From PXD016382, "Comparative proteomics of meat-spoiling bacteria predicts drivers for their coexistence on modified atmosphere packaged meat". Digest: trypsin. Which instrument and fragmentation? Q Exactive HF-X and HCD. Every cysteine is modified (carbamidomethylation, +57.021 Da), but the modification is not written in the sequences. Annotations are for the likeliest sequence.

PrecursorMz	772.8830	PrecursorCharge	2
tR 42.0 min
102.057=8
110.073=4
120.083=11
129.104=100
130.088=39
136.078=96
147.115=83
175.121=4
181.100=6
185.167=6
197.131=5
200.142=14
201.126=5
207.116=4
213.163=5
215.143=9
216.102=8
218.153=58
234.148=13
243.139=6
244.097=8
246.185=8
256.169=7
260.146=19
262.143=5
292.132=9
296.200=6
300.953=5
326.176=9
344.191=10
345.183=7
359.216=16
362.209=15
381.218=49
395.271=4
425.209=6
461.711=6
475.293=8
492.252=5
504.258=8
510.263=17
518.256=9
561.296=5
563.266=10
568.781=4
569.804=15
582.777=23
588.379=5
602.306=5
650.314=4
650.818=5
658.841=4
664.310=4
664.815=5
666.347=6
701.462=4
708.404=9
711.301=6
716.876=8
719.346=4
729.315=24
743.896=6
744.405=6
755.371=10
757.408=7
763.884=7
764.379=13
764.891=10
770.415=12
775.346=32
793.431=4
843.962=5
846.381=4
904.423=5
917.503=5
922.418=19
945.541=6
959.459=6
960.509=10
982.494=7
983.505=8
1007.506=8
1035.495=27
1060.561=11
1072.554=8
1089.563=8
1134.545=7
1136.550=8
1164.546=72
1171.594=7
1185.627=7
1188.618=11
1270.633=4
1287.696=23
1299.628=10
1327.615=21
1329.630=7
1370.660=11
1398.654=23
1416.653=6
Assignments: y_1-H2O (129.104), immonium Y (136.078), y_1 (147.115), b_9 (1164.546), y_2 (218.153), y_3 (381.218), y_1-NH3 (130.088), b_6 (775.346), b_8 (1035.495), b_9++ (582.777), b_11 (1398.654), b_10 (1327.615), b_7 (922.418), y_4 (510.263), y_9++ (569.804), y_2-H2O (200.142), y_6 (770.415), immonium F (120.083), a_11 (1370.660), b_4 (563.266), b_8++ (518.256), b_2 (292.132), int(IE-CO) (215.143), a_8 (1007.506), a_9 (1136.550), int(QD-CO) (216.102), int(QD) (244.097), immonium E (102.057), y_8 isotope (983.505), y_8 (982.494), parent-H2O++ (763.884), int(IE) (243.139), b_7++ (461.711), y_4-H2O (492.252), y_2-NH3 (201.126), y_9-NH3++ (561.296), b_10++ isotope (664.815), b_10++ (664.310)
Best candidate: YQDRPDFIEYAK (prob. 99%)
Mods: none | Elemental formula: C71H101N17O22 | Calculated mass: 1543.7307 Da | Precursor error: +13.4 ppm | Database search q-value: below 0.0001 | From protein: Steroid 5-alpha reductase (CKN69_04635, A0A2R8A3M1) | Location: 234-245 | Taxon: Carnobacterium divergens | Stretches of unproven order: Y1-Q2, P5-D6